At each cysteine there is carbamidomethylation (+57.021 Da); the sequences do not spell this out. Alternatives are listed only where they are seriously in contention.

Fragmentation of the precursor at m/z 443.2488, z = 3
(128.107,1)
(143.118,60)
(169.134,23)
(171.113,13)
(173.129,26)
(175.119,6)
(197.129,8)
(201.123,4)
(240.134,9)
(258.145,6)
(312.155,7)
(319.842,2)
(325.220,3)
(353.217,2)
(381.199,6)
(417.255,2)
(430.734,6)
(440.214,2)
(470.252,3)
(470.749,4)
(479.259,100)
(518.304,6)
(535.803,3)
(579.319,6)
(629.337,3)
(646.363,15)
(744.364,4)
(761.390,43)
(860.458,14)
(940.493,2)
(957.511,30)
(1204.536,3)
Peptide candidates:
1) GISIPVDQTNKR (firm, 99%)
Modified residues: none; Chemical formula: C56H98N18O19; Mass error: -0.7 ppm; Bonds covered: 9 of 11; Precursor neutral mass: 1326.725 Da; Residues the ladder does not order: G1-I2, N10-K11
Interpreted peaks: {"479.26": "y8++", "143.12": "a2", "761.39": "y6", "957.51": "y8", "173.13": "internal IS-CO", "169.13": "internal PV-CO", "646.36": "y5", "860.46": "y7", "171.11": "b2", "240.13": "b3-H2O", "197.13": "internal PV", "312.16": "internal PVD", "175.12": "y1", "430.73": "y7++", "518.30": "y4", "258.15": "b3", "381.20": "y6++", "579.32": "y10++", "201.12": "internal IS", "470.75": "y8-NH3++", "744.36": "y6-NH3", "470.25": "y8-H2O++", "629.34": "y5-NH3", "535.80": "y9++", "353.22": "b4-H2O", "417.26": "y3", "440.21": "internal PVDQ", "940.49": "y8-NH3"}

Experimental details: Taxonomy: Homo sapiens. These are HCD spectra.